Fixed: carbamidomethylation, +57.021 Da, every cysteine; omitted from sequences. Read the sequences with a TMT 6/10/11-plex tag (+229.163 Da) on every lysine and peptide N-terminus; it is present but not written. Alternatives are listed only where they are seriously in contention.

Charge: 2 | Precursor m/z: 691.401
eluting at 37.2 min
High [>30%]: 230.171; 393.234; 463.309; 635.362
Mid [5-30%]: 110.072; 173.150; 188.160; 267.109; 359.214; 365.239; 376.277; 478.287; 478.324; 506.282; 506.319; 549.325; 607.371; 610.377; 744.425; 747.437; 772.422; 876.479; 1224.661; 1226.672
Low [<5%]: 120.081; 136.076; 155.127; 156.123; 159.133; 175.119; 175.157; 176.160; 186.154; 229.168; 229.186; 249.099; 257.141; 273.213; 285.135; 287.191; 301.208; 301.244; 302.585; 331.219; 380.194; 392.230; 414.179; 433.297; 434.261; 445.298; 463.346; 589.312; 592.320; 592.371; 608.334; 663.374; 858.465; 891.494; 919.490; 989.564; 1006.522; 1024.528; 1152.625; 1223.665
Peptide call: YIEHFSK
Estimated confidence: 99%
Intensity explained: 77%; Protein's organism: Mus musculus; Residues whose order the peaks leave open: none
Peak annotations: 110.072 [imm. H], 120.081 [imm. F], 136.076 [imm. Y], 230.171 [cleaved tag], 249.099 [internal-EH-H2O], 257.141 [internal-HF-CO], 267.109 [internal-EH], 285.135 [internal-HF], 365.239 [a1], 376.277 [y1], 380.194 [internal-IEH], 393.234 [b1], 414.179 [internal-EHF], 445.298 [y2-H2O], 463.309 [y2], 478.324 [a2], 506.319 [b2], 592.371 [y3-H2O], 607.371 [a3], 610.377 [y3], 635.362 [b3], 744.425 [a4], 747.437 [y4], 772.422 [b4], 858.465 [y5-H2O], 876.479 [y5], 891.494 [a5], 919.490 [b5], 989.564 [y6], 1006.522 [b6]

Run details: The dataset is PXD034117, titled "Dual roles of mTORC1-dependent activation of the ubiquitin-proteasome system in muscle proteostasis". Species sampled: Mus musculus. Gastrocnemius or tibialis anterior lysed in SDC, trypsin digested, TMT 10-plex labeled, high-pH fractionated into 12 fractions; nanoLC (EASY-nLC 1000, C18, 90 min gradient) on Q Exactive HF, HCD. Recorded for this sample: material: skeletal muscle. Enzymatic digestion was performed using trypsin. Data acquired on Q Exactive HF.